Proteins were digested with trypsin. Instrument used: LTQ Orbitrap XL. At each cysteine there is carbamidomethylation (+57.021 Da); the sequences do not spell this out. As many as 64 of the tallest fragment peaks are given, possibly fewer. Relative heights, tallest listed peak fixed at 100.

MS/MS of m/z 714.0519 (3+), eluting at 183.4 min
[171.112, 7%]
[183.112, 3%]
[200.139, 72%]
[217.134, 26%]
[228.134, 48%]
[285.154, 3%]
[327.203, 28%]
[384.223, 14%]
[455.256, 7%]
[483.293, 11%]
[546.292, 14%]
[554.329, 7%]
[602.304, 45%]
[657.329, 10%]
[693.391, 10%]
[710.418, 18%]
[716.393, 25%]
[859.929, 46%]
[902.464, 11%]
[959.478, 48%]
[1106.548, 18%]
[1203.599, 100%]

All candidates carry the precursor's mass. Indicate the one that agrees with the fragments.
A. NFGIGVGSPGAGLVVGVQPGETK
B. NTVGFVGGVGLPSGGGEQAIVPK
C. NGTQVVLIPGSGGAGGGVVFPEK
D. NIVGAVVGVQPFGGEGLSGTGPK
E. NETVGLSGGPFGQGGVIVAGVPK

Answer: D

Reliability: 99%
Peak annotations: [(171.11, "internal-AV"), (200.14, "a2"), (228.13, "b2"), (285.15, "internal-GVQ"), (327.20, "b3"), (384.22, "b4"), (546.29, "y6"), (554.33, "b6"), (602.30, "y13^2"), (657.33, "y14-18^2"), (693.39, "b8-17"), (710.42, "b8"), (716.39, "y8"), (902.46, "y10"), (959.48, "y11"), (1106.55, "y12"), (1203.60, "y13")]